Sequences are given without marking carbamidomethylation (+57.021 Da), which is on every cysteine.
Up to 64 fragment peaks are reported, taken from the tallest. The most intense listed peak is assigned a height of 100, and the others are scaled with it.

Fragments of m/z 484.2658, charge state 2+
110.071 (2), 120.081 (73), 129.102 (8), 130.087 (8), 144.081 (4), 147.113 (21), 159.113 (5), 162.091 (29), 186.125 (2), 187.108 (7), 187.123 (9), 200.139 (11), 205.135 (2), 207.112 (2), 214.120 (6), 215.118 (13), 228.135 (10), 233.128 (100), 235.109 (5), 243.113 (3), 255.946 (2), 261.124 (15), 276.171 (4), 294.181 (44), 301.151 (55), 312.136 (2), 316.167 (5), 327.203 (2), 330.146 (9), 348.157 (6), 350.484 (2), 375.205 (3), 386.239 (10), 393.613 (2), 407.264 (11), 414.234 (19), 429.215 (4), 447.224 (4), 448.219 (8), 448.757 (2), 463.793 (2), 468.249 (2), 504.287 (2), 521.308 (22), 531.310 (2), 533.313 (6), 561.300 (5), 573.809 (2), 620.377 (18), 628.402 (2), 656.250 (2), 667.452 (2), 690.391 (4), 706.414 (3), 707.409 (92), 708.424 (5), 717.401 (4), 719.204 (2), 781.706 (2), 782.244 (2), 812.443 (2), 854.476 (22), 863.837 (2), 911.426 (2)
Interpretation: (+42.01)-AFSVNIFK (confidence 0.99)
Mods: acetylation on the N-terminus
Formula: C47H70N10O12
Share of listed intensity explained: 81%
Source protein: Lysosome-associated membrane glycoprotein 1 (LAMP1, P11279)
Residues: 349-356
Species: Homo sapiens
Neutral mass: 966.517 Da
Ion assignments: {"imm F": 120.08, "y1-H2O": 129.10, "y1-NH3": 130.09, "y1": 147.11, "int SV-CO": 159.11, "int VN-CO": 186.13, "int SV": 187.11, "int NI-CO": 200.14, "int FS-CO": 207.11, "int VN": 214.12, "int NI": 228.14, "a2": 233.13, "int FS": 235.11, "b2-H2O": 243.11, "b2": 261.12, "y2-H2O": 276.17, "y2": 294.18, "int SVN": 301.15, "int VNI": 327.20, "b3-H2O": 330.15, "b3": 348.16, "int NIF": 375.21, "y3": 407.26, "int SVNI": 414.23, "b4-H2O": 429.22, "b4": 447.22, "int FSVN": 448.22, "y4-NH3": 504.29, "y4": 521.31, "y5": 620.38, "y6": 707.41, "y7": 854.48}

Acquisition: The analysed material came from Homo sapiens. The protein sample was treated with trypsin for digestion. The fragmentation method was HCD.